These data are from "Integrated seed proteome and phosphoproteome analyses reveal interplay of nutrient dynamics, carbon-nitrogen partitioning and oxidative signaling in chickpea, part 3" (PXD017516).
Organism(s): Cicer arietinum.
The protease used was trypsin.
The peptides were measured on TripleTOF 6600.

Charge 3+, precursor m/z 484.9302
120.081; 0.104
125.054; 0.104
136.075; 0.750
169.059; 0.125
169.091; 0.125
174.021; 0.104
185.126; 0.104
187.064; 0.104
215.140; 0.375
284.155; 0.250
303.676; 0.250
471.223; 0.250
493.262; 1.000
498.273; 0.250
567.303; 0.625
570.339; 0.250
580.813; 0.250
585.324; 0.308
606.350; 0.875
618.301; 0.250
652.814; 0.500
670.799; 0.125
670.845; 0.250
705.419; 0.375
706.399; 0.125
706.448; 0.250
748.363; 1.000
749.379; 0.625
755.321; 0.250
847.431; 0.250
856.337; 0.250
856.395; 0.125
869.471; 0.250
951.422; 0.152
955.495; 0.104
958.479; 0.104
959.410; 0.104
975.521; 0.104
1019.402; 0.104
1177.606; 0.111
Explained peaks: 136.075 is imm. Y, 284.155 is b5-H2O++, 303.676 is y6++, 493.262 is y5, 498.273 is b4, 567.303 is b5-H2O, 606.350 is y6, 705.419 is y7, 748.363 is b6, 847.431 is b7, 955.495 is y9
Shortlist: {"RVNQSYVIGTSTK": 0.90}
Molecular formula: C62H105N19O21
Mass error: -3.1 ppm
Matched intensity: 49%
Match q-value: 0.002
Residues whose order the peaks leave open: R1-Q4, S5-Y6, G9-K13